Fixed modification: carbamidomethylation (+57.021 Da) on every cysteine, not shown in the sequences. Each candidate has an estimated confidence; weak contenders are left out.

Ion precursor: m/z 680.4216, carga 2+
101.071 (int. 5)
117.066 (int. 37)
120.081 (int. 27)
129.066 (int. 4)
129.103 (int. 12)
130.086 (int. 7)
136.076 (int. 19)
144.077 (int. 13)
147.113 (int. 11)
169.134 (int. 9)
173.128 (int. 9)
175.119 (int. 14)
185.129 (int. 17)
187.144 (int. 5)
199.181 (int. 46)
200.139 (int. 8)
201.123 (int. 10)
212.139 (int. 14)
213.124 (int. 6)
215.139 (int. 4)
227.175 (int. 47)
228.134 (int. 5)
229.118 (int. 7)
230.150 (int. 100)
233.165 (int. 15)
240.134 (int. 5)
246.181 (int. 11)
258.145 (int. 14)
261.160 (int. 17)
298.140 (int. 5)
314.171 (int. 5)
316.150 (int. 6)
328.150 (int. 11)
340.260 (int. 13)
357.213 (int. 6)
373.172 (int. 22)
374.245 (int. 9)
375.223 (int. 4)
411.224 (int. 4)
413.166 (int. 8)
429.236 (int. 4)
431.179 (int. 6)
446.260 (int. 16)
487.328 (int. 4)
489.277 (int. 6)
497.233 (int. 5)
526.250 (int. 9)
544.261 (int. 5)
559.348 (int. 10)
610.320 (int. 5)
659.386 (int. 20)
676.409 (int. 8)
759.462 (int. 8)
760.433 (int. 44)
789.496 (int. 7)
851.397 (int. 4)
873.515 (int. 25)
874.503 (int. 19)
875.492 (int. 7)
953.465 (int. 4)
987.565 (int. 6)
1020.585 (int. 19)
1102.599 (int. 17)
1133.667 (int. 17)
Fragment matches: Imm-F 120.081, y1 175.119, a2 199.181, b2 227.175, int(GLS-H2O) 240.134, int(GLS) 258.145, b3 340.260, int(ILF) 374.245, b4 487.328, y4 489.277, y6 659.386, y7 760.433, y8 873.515, y9 1020.585, y10 1133.667
Suggested sequence: LILFITGLSNIR
Estimated confidence: 99%
Mods: none
Elemental formula: C64H110N16O16
Calculated mass: 1358.8286 Da
Mass error: +0.1 ppm
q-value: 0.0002
From protein: Aminoacyl-tRNA synthetase class II (D/K/N) domain-containing protein (PTTT1_LOCUS1635, A0A8J9SUG6)
Residues: 135-146
Species: Phaeodactylum tricornutum
Residues whose order the peaks leave open: G7-L8, S9-I11

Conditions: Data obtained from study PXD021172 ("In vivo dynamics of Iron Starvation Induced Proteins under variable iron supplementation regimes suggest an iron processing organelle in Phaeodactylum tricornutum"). Species sampled: Phaeodactylum tricornutum. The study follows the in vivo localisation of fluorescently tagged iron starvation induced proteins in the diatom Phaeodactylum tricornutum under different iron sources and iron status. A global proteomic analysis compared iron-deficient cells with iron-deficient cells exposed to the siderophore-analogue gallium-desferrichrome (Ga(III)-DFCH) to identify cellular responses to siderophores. Sample details: material: cells. The protease here was trypsin. Acquired on Q Exactive Plus.